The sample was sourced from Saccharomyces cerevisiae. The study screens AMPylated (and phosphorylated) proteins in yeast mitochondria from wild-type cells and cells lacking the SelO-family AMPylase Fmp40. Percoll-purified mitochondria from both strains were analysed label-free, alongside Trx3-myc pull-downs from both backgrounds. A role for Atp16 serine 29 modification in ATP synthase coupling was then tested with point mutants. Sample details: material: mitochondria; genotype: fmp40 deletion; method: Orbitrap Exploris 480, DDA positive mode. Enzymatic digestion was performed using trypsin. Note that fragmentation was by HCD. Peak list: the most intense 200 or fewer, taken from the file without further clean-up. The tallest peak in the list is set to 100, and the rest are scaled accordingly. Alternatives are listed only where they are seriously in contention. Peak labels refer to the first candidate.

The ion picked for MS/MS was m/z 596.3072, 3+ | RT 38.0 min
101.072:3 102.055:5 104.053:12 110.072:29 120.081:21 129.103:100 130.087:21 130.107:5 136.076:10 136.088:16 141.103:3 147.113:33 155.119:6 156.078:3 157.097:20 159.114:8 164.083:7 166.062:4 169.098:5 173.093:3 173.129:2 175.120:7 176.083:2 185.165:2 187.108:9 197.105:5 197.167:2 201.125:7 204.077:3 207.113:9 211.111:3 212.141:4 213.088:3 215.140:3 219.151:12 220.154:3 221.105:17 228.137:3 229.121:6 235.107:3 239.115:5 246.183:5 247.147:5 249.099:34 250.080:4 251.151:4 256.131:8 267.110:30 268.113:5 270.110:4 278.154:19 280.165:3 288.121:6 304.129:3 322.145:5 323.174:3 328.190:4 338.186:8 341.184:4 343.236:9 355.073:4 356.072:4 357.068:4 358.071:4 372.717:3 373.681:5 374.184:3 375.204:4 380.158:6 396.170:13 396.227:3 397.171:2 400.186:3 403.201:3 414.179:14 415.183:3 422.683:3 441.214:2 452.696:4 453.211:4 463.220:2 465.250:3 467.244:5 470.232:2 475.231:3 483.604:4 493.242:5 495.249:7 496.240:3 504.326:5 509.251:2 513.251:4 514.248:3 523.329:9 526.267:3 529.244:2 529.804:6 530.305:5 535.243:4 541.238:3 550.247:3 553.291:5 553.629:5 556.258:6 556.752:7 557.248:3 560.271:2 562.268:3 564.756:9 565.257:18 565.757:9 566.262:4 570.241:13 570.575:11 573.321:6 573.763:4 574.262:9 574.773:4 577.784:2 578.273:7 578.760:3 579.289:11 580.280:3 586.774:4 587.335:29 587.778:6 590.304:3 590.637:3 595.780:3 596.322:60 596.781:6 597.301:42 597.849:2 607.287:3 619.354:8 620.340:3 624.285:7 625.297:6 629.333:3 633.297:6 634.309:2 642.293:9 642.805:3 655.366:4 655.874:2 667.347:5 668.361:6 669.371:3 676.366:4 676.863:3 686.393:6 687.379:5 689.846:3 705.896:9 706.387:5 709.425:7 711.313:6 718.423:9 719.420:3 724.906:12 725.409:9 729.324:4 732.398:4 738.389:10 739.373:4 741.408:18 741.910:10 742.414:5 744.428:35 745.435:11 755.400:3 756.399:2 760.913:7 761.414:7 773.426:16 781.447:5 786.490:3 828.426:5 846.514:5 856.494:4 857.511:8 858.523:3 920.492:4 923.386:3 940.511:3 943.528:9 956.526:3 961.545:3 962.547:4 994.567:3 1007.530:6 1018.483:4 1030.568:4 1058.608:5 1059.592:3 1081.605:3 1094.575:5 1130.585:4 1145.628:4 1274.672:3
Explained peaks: 147.11: y1 +K | 278.15: y2 +M | 504.33: y4 +LI | 619.35: y5 +D | 718.42: y6 +V | 846.51: y7 +K | 961.55: y8 +D | 1058.61: y9 +P | 529.80: y9²⁺ | 1145.63: y10 +S | 573.32: y10²⁺ | 1274.67: y11 +E | 687.38: y12²⁺ +V | 760.91: y13²⁺ +F | 267.11: b2 +EH | 414.18: b3 +F | 513.25: b4 +V | 642.29: b5 +E | 729.32: b6 +S | 755.40: b13²⁺ | 129.10: y1-H2O | 130.09: y1-NH3 | 943.53: y8-H2O | 629.33: y11-NH3²⁺ | 249.10: b2-H2O | 396.17: b3-H2O | 495.25: b4-H2O | 624.29: b5-H2O | 711.31: b6-H2O | 923.39: b8-H2O | 633.30: b11-H2O²⁺ | 689.85: b12-H2O²⁺ | 102.06: a1 | 239.12: a2 | 590.30: precursor-H2O³⁺ | 328.19: internal VDL | 341.18: internal PDK | 463.22: internal FVES | 104.05: Imm-M | 110.07: Imm-H | 120.08: Imm-F | 130.11: y1-H2O iso1 | 268.11: b2 iso1 | 397.17: b3-H2O iso1 | 415.18: b3 iso1 | 530.31: y9²⁺ iso1 | 590.64: precursor-H2O³⁺ iso1 | 719.42: y6 iso1 | 761.41: y13²⁺ iso1 | 962.55: y8 iso1
Peptide call: EHFVESPDKVDLIMK
How sure: confident, 99%
Modifications: none
Error: +1.5 ppm
Matched intensity: 35%
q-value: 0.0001
Protein match: Probable 2-methylcitrate dehydratase (PDH1, Q12428)
Location: 480-494
Protein's organism: Saccharomyces cerevisiae